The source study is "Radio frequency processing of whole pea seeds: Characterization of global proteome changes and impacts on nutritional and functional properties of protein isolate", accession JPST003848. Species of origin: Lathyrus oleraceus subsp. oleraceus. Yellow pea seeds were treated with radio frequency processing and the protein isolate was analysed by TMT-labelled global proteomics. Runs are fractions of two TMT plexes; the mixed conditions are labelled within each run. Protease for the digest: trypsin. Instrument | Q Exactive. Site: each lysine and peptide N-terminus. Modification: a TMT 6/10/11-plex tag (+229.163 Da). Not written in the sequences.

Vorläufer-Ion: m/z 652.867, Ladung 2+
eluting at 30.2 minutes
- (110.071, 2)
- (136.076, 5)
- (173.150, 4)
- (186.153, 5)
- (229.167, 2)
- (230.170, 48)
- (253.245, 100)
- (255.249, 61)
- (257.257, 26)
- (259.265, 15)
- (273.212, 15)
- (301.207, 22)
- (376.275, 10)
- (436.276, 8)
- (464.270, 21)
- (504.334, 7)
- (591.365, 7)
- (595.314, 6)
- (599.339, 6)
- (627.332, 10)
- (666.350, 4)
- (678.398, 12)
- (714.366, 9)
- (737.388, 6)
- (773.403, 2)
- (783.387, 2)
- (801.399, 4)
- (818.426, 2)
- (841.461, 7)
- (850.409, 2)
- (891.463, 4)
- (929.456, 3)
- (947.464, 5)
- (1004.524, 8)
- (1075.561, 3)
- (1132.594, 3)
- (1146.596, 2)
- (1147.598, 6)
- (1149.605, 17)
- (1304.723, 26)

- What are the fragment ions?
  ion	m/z
y1	376.28
y2	504.33
y3	591.37
y4	678.40
y5	841.46
y6	1004.52
b1	301.21
b2	464.27
b3	627.33
b4	714.37
b5	801.40
b6	929.46
b5-H2O	783.39
a1	273.21
a2	436.28
a3	599.34
a5	773.40
p	1304.72
immonium Y	136.08
intact tag	230.17

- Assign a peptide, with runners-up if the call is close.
  AYYSSQK (0.99)

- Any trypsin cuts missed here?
  No missed cleavages.

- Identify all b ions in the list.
  b1, b2, b3, b4, b5 and b6.

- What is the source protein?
  DUF7733 domain-containing protein (KIW84_065345, A0A9D5AA18, Pisum sativum), residues 243 to 249.